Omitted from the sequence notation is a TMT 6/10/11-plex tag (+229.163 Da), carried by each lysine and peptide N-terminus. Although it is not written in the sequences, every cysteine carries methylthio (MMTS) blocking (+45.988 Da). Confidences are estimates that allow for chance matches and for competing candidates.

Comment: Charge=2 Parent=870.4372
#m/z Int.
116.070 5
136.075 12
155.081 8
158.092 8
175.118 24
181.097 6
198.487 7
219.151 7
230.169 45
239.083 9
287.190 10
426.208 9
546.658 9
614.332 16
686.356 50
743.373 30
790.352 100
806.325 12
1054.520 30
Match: GPTEEPVDATAPGNR [fairly confident, 90%]
Mods: only the fixed ones | Monoisotopic mass: 1738.8689 Da | Explained intensity: 58% | Backbone bonds with an ion: 5 of 14 | Protein: Succinate dehydrogenase assembly factor 1, mitochondrial (Sdhaf1, B0K036) | Taxon: Rattus norvegicus | Neutral mass: 1738.860 Da
Peak annotations: 175.12: y1+, 686.36: y7+, 287.19: b1+, 614.33: b4+, 743.37: b5+, 1054.52: b8+, 158.09: y1-NH3+, 426.21: y4-NH3+, 155.08: internal PG, 230.17: cleaved tag

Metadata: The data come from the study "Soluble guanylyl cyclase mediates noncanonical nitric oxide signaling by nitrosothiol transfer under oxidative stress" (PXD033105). Species in the dataset: Mus musculus and Rattus norvegicus. The study asks how soluble guanylyl cyclase (GC1) alpha subunit transfers nitrosothiols to other proteins (transnitrosation) under oxidative stress, including to oxidized thioredoxin 1 and RhoA. Cysteine S-nitrosation targets were identified by TMT-labelled quantitative proteomics with biotin-switch enrichment of modified peptides. The protein sample was treated with trypsin for digestion. Source instrument: Q Exactive HF.